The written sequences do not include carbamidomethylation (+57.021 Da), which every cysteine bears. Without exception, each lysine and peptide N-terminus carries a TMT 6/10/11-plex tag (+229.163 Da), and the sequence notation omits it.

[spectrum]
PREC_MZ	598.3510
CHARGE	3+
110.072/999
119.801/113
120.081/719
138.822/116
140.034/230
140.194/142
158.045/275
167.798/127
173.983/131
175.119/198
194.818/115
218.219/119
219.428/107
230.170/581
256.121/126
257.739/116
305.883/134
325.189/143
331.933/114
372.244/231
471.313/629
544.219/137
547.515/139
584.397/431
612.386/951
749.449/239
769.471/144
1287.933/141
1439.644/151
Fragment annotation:
ion	m/z
y1 +R	175.119
y5	612.386
y6 +H	749.449
b2 +AA	372.244
b3 +V	471.313
b4 +L	584.397
b6 +GQ	769.471
internal PNI	325.189
imm. H	110.072
imm. F	120.081
intact tag	230.170
Possible identities:
- AAVLGQFQHPNILR (firm, 99%)
Error: +0.1 ppm | Share of listed intensity explained: 68% | Backbone bonds with an ion: 7 of 13 | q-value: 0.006 | Neutral mass: 1792.031 Da | Order taken from the database: A1-A2, G5-Q6, F7-Q8, P10-L13

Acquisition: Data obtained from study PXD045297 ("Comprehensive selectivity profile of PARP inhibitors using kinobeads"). The material is from Homo sapiens. Recorded for this sample: material: lysate mix of HEK293, K-562, HepG2 cells and placenta; method: kinobeads pull-down, TMT labelled. Proteins were proteolysed with trypsin.